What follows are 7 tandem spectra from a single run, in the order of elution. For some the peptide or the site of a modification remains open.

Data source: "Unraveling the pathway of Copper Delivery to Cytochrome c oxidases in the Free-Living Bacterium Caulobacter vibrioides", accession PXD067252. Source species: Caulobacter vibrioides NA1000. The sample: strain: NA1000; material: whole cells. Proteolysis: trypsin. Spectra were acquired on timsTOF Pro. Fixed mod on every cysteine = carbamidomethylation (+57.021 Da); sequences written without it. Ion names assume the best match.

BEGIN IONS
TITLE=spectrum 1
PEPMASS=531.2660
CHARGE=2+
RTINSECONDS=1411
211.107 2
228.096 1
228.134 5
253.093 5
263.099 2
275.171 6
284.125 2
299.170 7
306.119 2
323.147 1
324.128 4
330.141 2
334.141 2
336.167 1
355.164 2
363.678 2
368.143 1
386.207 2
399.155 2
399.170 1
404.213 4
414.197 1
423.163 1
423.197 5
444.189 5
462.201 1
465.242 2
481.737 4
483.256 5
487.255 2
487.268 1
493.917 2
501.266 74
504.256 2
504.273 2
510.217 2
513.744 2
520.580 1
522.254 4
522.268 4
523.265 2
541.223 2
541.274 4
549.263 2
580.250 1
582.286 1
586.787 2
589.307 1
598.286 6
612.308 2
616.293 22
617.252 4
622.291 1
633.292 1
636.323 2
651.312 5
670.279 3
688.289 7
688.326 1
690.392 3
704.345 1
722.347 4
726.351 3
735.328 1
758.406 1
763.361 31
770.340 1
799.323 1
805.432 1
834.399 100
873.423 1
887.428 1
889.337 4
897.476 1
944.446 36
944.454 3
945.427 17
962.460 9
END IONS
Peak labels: 211.11 b2-NH3, 228.13 b2, 275.17 y3, 284.13 int PEG, 299.17 b3, 334.14 int AFD, 355.16 int PEGA, 386.21 y4-H2O, 404.21 y4, 462.20 int QAFD, 481.74 y9++, 483.26 y5-H2O, 501.27 y5, 598.29 y6-H2O, 616.29 y6, 763.36 y7, 770.34 b7-NH3, 834.40 y8, 944.45 y9-H2O, 945.43 y9-NH3, 962.46 y9
Leading candidate: VQAFDPEGAK
Chance of being right: 99%
Could also be: nothing close
Mods: none; Neutral mass: 1060.517 Da
Apparently also in the isolation window: DHAVVEAFNAHAADK, 3+, precursor 532.26. Ions: 253.09 b2, 324.13 b3, 423.20 b4, 522.27 b5, 541.27 y5, 612.31 y6, 651.31 b6, 722.35 b7, 726.35 y7, 873.42 y8, 944.45 y9

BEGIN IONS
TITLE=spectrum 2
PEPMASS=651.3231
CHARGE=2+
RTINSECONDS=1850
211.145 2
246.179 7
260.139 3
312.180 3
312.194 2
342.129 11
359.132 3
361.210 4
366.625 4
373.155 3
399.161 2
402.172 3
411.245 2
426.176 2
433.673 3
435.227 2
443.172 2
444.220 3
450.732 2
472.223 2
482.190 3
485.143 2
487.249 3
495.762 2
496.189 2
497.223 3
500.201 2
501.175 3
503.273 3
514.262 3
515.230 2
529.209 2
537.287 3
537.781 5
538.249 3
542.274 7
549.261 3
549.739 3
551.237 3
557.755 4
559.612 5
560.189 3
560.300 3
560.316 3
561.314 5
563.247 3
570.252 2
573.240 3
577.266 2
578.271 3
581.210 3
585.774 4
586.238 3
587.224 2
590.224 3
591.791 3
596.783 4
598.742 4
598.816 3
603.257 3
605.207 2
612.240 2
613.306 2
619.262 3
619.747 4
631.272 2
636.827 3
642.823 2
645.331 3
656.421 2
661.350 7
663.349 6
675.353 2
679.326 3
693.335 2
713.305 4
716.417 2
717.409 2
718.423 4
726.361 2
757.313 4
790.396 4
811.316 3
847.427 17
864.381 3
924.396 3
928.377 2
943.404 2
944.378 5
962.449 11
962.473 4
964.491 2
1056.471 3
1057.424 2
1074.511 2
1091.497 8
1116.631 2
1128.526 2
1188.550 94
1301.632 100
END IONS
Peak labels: 211.15 b2, 246.18 y2, 312.19 a3, 342.13 int PED, 361.21 y3, 560.30 y5, 585.77 y10-H2O++, 661.35 y6, 757.31 int PEDWTQ, 847.43 y7, 924.40 b8-NH3, 962.45 y8, 1056.47 b9, 1091.50 y9, 1188.55 y10, 1301.63 precursor
Leading candidate: LPEDWTQADVK
Chance of being right: 99%
Could also be: nothing close
Mods: none; Neutral mass: 1300.632 Da

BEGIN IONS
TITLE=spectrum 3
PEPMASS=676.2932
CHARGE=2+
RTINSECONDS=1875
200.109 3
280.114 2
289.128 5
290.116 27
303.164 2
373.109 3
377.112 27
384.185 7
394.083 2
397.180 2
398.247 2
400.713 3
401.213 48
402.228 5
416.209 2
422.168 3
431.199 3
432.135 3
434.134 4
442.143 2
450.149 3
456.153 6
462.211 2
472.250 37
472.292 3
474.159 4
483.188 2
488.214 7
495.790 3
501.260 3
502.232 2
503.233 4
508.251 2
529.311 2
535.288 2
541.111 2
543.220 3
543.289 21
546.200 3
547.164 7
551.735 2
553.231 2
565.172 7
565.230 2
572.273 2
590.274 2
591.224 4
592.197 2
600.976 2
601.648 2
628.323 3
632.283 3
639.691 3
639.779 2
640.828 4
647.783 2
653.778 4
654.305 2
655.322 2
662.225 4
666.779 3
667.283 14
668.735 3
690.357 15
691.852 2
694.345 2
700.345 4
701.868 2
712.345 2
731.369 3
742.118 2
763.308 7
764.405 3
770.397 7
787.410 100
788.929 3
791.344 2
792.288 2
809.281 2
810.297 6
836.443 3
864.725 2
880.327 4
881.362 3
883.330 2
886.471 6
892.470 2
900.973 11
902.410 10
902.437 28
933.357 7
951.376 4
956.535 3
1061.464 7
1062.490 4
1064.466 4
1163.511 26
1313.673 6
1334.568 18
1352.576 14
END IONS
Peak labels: 290.12 b3, 377.11 int TCD, 384.19 y3-NH3, 401.21 y3, 432.14 b4-H2O, 450.15 b4, 472.25 y4, 543.29 y5, 547.16 b5-H2O, 565.17 b5, 647.78 y11++, 662.23 b6, 667.28 precursor-H2O++, 690.36 y6, 787.41 y7, 809.28 b7, 880.33 b8, 902.44 y8, 933.36 b9-H2O, 951.38 b9, 1163.51 y10
Leading candidate: GMTCDPFAAPER
Chance of being right: 99%
Could also be: nothing close
Mods: only the fixed ones; Neutral mass: 1350.572 Da

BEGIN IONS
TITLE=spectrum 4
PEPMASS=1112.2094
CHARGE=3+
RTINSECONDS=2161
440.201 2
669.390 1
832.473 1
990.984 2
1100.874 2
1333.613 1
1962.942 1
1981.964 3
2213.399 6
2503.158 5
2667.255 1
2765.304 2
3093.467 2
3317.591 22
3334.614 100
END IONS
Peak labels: 669.39 b7, 1333.61 y24++, 2503.16 y23, 2765.30 y25, 3093.47 y29, 3334.61 precursor
Leading candidate: QLSAGIVYPNGYQSHAFTETCPGHSTLLTGK
Chance of being right: 60%
Could also be: something else, 40%
Neutral mass: 3333.606 Da

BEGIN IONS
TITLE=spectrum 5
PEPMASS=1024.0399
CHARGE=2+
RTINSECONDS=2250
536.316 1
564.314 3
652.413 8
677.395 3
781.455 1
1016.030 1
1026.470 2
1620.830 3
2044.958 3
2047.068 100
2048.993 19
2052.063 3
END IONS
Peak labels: 536.32 a5, 564.31 b5, 652.41 y6, 677.40 b6, 781.46 y7, 1620.83 y14, 2047.07 precursor
Leading candidate: AILEHIEETETEPPLLGR
Chance of being right: 90%
Could also be: nothing close
Mods: none; Neutral mass: 2046.065 Da

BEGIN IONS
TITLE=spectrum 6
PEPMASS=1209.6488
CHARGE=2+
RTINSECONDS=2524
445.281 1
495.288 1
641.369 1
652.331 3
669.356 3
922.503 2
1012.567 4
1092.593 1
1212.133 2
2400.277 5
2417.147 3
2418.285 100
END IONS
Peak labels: 445.28 y4, 652.33 b7-NH3, 669.36 b7, 922.50 b10, 1012.57 y9, 1092.59 b12, 2418.29 precursor
Leading candidate: QGLEAGIGPVAVAAGDPEIVEAVQK
Chance of being right: 60%
Could also be: something else, 40%
Neutral mass: 2417.283 Da

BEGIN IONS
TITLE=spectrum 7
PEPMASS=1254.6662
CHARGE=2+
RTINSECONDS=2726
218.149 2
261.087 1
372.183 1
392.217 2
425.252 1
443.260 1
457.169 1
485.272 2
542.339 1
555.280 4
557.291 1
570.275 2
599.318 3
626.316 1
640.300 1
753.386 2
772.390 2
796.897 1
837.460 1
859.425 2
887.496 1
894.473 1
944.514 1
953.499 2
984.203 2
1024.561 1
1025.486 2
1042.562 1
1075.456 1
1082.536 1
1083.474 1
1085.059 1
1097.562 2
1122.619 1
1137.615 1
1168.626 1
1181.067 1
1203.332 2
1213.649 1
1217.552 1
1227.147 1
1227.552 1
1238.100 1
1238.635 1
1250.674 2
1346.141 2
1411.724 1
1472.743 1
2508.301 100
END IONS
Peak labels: 218.15 y2, 372.18 b5, 392.22 y4, 485.27 b6, 555.28 y5, 599.32 b7, 626.32 y6, 753.39 b9-H2O, 953.50 b11-H2O, 1024.56 b12-H2O, 1042.56 b12, 1082.54 b13-NH3, 1097.56 y11, 2508.30 precursor
Leading candidate: GGGSIINTASIAGLQAGFGPLAYSSAK
Chance of being right: 90%
Could also be: nothing close
Mods: none; Neutral mass: 2507.318 Da